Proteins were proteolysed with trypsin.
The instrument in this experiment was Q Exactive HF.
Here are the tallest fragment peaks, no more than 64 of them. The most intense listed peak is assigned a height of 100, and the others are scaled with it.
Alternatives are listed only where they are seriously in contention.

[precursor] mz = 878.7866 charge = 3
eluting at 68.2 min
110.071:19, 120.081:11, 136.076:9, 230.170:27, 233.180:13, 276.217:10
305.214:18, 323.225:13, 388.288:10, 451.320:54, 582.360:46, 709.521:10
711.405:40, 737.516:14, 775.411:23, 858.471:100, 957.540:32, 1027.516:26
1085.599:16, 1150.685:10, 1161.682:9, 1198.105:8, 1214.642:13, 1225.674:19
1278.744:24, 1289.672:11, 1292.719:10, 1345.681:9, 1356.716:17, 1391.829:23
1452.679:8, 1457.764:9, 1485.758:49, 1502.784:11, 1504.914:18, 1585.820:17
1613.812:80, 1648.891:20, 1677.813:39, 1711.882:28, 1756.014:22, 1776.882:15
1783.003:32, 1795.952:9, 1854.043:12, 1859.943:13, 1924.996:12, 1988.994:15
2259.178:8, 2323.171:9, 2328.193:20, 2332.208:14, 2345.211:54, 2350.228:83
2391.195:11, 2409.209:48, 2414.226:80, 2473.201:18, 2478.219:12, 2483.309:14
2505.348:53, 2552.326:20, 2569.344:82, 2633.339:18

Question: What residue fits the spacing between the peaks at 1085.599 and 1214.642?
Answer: The step is 129.043; glutamate (E) has residue mass 129.043 and matches it.

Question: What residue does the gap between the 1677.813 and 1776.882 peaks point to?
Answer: The gap amounts to 99.069; the matching residue is valine (V) at residue mass 99.068.

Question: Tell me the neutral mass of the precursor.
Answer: The calculation (m/z − 1.00728) × 3 returns 2633.338 Da.

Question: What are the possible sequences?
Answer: [TMTpro]-K[TMTpro]M[Oxidation]EM[Oxidation]EMEQVFEMK[TMTpro] 0.98

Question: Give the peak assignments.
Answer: 858.47 y4, 1613.81 b8-CH4SO, 451.32 y1, 1485.76 b7-CH4SO, 582.36 y2, 711.41 y3, 1677.81 b8, 957.54 y5, 1225.67 b5-CH4SO, 305.21 whole tag, 1356.72 b6-CH4SO, 1085.60 y6, 1988.99 b11-CH4SO, 1776.88 b9, 737.52 b1, 1859.94 b10-CH4SO, 1214.64 y7, 1289.67 b5, 120.08 imm. F, 709.52 a1, 1345.68 y8

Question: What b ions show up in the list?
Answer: b1, b5, b8 and b9.

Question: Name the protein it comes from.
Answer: Septin-7 (Septin7, Q9WVC0), residues 351 to 363 (not unique: other genes encoding it, 4).

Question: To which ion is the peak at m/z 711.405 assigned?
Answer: You are looking at y3 at m/z 711.405, which corresponds to the last 3 residues (EMK), charge 1+.

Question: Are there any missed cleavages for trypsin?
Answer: 1 skipped, after K1.